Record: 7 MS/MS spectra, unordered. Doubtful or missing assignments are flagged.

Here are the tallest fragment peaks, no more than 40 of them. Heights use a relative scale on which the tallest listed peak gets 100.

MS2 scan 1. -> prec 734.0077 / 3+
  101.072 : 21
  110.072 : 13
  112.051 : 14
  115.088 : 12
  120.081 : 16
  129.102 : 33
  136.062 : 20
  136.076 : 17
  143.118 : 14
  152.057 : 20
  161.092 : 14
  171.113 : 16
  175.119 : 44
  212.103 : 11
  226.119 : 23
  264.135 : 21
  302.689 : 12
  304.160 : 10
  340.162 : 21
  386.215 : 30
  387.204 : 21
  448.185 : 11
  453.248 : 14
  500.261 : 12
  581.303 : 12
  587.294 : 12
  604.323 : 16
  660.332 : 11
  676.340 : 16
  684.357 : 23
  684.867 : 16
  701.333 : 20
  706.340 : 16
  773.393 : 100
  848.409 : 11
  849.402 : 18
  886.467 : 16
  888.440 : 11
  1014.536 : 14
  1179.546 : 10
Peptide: ASGSYST(ph)PQNIQIPSQQASR
Assignment confidence: very low, 35%
Could also be: ASGS(ph)YSTPQNIQIPSQQASR (very low, 20%); AS(ph)GSYSTPQNIQIPSQQASR (very low, 15%); ASGSYS(ph)TPQNIQIPSQQASR (very low, 15%)
Explained peaks (top candidate):
175.119	y1
676.340	y6
773.393	y7
387.204	y7++
886.467	y8
1014.536	y9
448.185	b5-H2O
340.162	int(PQN)
453.248	int(PQNI)
581.303	int(PQNIQ)
101.072	Imm-Q
136.076	Imm-Y

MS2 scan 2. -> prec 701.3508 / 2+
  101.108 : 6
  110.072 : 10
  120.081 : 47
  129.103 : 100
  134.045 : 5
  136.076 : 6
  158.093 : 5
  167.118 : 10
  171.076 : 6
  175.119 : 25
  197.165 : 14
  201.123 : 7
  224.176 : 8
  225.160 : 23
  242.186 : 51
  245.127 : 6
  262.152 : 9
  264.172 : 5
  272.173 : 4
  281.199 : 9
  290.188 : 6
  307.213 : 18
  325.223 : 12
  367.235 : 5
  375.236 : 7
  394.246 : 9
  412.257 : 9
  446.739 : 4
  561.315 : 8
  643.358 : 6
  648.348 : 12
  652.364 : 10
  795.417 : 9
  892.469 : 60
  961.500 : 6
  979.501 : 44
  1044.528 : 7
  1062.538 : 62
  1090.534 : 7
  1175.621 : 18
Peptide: KLT(ph)SPFSWLSR
Assignment confidence: moderate, 65%
Could also be: KLTS(ph)PFSWLSR (very low, 35%)
Explained peaks (top candidate):
175.119	y1
262.152	y2
375.236	y3
561.315	y4
648.348	y5
795.417	y6
892.469	y7
446.739	y7++
979.501	y8
242.186	b2
158.093	y1-NH3
245.127	y2-NH3
961.500	y8-H2O
1062.538	y9-H3PO4
1175.621	y10-H3PO4
224.176	b2-H2O
225.160	b2-NH3
325.223	b3-H3PO4
412.257	b4-H3PO4
101.108	a1
652.364	prec-H3PO4++
201.123	int(LS)
120.081	Imm-F

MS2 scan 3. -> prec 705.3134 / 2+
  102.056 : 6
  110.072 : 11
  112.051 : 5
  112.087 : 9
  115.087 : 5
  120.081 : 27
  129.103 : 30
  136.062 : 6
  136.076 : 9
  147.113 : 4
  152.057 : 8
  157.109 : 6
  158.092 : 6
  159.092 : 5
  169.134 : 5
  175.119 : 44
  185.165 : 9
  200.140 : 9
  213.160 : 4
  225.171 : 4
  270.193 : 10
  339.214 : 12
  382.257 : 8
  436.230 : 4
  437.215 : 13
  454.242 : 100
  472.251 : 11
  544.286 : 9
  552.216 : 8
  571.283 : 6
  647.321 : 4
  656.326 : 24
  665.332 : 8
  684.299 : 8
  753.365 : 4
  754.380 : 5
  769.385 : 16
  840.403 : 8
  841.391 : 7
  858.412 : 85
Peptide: RLS(ph)DPPTSWDR
Assignment confidence: high, 90%
Explained peaks:
175.119	y1
858.412	y7
270.193	b2
552.216	b4
157.109	y1-H2O
158.092	y1-NH3
840.403	y7-H2O
841.391	y7-NH3
339.214	b3-H3PO4
454.242	b4-H3PO4
656.326	prec-H3PO4++
684.299	int(PPTSWD)
112.087	Imm-R-NH3
159.092	Imm-W

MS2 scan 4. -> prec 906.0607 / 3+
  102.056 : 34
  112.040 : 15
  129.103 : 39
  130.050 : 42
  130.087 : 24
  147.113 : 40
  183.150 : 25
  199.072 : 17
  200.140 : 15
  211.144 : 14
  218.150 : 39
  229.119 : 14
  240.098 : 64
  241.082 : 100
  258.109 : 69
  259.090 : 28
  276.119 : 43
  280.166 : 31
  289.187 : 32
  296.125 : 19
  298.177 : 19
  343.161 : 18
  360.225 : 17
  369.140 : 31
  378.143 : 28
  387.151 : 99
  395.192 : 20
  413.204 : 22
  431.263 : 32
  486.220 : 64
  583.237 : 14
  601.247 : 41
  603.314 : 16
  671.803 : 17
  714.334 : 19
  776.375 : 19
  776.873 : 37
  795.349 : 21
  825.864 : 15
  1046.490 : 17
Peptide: S(ph)EQVDLTTIPIS(ph)PEGGNTNGDAAAAK
Assignment confidence: low, 40%
Could also be: SEQVDLT(ph)TIPIS(ph)PEGGNTNGDAAAAK (very low, 20%); SEQVDLTT(ph)IPIS(ph)PEGGNTNGDAAAAK (very low, 20%)
Explained peaks (top candidate):
147.113	y1
218.150	y2
289.187	y3
360.225	y4
431.263	y5
603.314	y7
1046.490	y12
129.103	y1-H2O
130.087	y1-NH3
200.140	y2-H2O
776.375	y17-H3PO4++
199.072	b2-H3PO4
102.056	Imm-E

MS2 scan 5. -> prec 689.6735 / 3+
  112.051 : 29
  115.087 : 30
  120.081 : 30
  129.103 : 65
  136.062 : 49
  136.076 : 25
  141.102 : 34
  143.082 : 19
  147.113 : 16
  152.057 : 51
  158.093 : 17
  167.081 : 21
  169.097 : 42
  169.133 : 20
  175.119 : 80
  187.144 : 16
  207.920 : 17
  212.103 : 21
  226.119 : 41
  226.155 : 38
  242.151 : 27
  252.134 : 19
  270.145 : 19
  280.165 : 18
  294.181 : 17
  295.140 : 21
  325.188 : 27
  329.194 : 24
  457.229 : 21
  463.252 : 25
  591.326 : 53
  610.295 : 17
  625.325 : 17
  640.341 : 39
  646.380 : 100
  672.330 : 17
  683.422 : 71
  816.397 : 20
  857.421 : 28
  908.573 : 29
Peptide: AAS(ph)TVS(ph)VPATNPKPSKPVR
Assignment confidence: low, 60%
Could also be: AAST(ph)VS(ph)VPATNPKPSKPVR (very low, 20%); AAS(ph)T(ph)VSVPATNPKPSKPVR (very low, 10%)
Explained peaks (top candidate):
175.119	y1
683.422	y6
908.573	y8
646.380	y12++
143.082	b2
158.093	y1-NH3
212.103	b3-H3PO4
115.087	a2
252.134	int(PAT-H2O)
270.145	int(PAT)

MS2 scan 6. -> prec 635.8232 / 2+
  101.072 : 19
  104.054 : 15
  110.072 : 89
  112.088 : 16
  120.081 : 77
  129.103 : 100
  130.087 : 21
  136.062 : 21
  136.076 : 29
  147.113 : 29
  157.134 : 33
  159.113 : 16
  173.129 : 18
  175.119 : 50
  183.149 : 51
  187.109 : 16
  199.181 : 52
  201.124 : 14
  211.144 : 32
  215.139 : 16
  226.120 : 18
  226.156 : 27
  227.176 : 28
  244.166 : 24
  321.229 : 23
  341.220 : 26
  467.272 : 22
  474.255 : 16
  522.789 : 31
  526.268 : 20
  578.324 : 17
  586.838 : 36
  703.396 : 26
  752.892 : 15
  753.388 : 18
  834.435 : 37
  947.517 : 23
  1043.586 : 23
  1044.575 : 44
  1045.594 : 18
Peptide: KPLMTKVS(ph)MR
Assignment confidence: moderate, 70%
Could also be: KPLMT(ph)KVSMR (very low, 30%)
Explained peaks (top candidate):
175.119	y1
226.156	b2
474.255	y4-H3PO4
703.396	y6-H3PO4
834.435	y7-H3PO4
947.517	y8-H3PO4
1044.575	y9-H3PO4
522.789	y9-H3PO4++
321.229	b3-H2O
586.838	prec-H3PO4++
104.054	Imm-M
112.088	Imm-R-NH3

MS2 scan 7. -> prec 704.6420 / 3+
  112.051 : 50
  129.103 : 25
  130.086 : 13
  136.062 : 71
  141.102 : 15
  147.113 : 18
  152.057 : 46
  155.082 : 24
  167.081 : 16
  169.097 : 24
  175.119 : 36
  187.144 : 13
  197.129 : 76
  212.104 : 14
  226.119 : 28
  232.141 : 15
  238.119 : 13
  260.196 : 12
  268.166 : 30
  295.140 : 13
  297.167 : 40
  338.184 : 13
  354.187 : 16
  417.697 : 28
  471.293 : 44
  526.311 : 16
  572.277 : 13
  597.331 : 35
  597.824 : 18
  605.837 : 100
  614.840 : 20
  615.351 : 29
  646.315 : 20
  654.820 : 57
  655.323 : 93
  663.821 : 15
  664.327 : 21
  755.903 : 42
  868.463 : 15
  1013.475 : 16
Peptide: LTAPGAGNGGGGAS(ph)PGATS(ph)PNLK
Assignment confidence: low, 45%
Could also be: LTAPGAGNGGGGAS(ph)PGAT(ph)SPNLK (very low, 5%)
Explained peaks (top candidate):
147.113	y1
260.196	y2
471.293	y4
129.103	y1-H2O
130.086	y1-NH3
197.129	b2-H2O
268.166	b3-H2O
187.144	a2

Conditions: The sample under study is from Neurospora crassa. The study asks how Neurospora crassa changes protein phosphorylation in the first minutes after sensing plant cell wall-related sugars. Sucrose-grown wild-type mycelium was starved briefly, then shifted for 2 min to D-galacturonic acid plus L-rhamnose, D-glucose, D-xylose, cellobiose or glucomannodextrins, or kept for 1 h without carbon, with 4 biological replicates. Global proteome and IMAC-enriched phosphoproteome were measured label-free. The sample was digested using trypsin. These spectra were measured on Q Exactive.